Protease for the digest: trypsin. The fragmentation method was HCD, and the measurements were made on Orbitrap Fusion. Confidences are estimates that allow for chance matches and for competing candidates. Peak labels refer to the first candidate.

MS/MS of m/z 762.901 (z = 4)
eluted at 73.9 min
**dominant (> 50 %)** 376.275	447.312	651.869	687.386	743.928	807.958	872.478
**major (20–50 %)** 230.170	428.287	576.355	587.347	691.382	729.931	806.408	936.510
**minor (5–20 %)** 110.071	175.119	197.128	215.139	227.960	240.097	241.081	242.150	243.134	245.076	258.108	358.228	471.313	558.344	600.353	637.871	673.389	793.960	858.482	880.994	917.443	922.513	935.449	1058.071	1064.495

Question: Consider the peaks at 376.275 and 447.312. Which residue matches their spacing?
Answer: Peak-to-peak difference 71.037; matches alanine (A), residue mass 71.037.

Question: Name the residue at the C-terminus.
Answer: K (lysine).

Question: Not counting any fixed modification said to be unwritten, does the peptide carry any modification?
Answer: Yes - a TMT 6/10/11-plex tag on the N-terminus, a TMT 6/10/11-plex tag on K6 and a TMT 6/10/11-plex tag on K20.

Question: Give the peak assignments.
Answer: internal-IE-CO 215.139 | whole tag 230.170 | internal-QE-H2O 240.097 | internal-LQ 242.150 | internal-IE 243.134 | internal-ED 245.076 | internal-QE 258.108 | b1 358.228 | y1 376.275 | y2 447.312 | b2 471.313 | y3-H2O 558.344 | y3 576.355 | b6^2 587.347 | b3 600.353 | b7^2 651.869 | b4 687.386 | y4 691.382 | b9^2 743.928 | y5 806.408 | b10^2 807.958 | b11^2 872.478 | y6-H2O 917.443 | y6 935.449 | b12^2 936.510 | y7 1064.495

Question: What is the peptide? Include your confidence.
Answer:
1. [+229.1629]-QIESEK[+229.1629]EALQEQLEEDDEAK[+229.1629] (confidence 99%)

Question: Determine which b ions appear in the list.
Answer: b1, b2, b3, b4, b6, b7, b9, b10, b11 and b12.

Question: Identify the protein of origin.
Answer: Myosin heavy chain, non-muscle (zip, Q99323), residues 1424 to 1443 (not unique: other genes encoding it, 1).

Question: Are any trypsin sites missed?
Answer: 1, after K6.

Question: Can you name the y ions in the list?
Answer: y1, y2, y3, y4, y5, y6 and y7.